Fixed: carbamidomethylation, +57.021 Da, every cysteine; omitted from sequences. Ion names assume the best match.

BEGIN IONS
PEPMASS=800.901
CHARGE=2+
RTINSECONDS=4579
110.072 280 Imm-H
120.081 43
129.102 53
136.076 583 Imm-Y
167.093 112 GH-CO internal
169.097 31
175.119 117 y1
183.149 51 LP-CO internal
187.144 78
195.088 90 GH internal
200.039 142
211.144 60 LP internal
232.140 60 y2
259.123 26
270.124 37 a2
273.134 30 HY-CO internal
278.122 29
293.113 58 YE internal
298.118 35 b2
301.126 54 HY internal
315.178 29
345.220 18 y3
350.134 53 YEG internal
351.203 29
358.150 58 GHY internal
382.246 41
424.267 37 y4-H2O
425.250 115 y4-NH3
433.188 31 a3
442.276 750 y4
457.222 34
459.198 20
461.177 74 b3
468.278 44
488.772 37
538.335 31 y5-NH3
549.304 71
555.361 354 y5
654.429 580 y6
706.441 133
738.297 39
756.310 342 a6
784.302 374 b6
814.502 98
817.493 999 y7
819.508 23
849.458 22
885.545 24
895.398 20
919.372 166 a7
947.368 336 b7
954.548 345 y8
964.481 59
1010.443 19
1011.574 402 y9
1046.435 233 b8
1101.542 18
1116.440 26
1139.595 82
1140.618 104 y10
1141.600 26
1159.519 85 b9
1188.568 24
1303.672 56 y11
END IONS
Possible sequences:
#1 (pyro)-QWYEGHYVLPLGR, 0.99
Modified residues: cyclisation to pyroglutamate on the N-terminus
Chemical formula: C77H105N19O19
Intensity explained: 84%
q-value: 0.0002
Measured neutral mass: 1599.787 Da

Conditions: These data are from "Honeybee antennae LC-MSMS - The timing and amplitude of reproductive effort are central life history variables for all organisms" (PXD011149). The sample was obtained from Apis mellifera. Digestion of the proteins employed trypsin. Measured on Q Exactive.